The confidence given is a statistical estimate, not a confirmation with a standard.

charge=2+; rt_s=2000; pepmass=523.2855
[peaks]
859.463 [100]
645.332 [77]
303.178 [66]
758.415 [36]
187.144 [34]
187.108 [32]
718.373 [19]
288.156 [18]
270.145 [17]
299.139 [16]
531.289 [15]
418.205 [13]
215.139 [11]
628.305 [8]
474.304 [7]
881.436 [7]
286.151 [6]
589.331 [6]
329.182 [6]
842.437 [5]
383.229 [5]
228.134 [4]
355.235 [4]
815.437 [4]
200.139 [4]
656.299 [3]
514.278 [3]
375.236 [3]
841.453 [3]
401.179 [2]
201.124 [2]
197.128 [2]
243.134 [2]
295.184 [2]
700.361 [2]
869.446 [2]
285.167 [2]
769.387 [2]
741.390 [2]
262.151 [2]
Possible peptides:
  SVTLNIDQR, probability 99%
Modified residues: none
Formula: C43H76N14O16
Error: +0.1 ppm
Share of listed intensity explained: 86%
Backbone bonds with an ion: 6 of 8
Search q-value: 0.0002
Protein: Cell division protein FtsX (CT0315, Q8KFL1)
Species: Chlorobaculum tepidum
Order not shown by the fragments: S1-V2, Q8-R9
Fragment ions:
| m/z | ion |
|---|---|
| 303.178 | y2 |
| 418.205 | y3 |
| 531.289 | y4 |
| 645.332 | y5 |
| 758.415 | y6 |
| 859.463 | y7 |
| 187.108 | b2 |
| 288.156 | b3 |
| 285.167 | y2-H2O |
| 286.151 | y2-NH3 |
| 401.179 | y3-NH3 |
| 628.305 | y5-NH3 |
| 741.390 | y6-NH3 |
| 841.453 | y7-H2O |
| 842.437 | y7-NH3 |
| 270.145 | b3-H2O |
| 383.229 | b4-H2O |
| 514.278 | parent-H2O++ |
| 187.144 | TL-CO internal |
| 197.128 | TL-H2O internal |
| 200.139 | LN-CO internal |
| 201.124 | VT internal |
| 215.139 | TL internal |
| 228.134 | LN internal |
| 329.182 | TLN internal |

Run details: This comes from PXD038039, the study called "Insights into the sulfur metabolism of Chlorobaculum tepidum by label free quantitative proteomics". The sample analysed here came from Chlorobaculum tepidum TLS. Recorded for this sample: material: extracellular sulfur globules; time: 20 hours post incubation. The proteins had been digested by trypsin. Note that fragmentation was by HCD.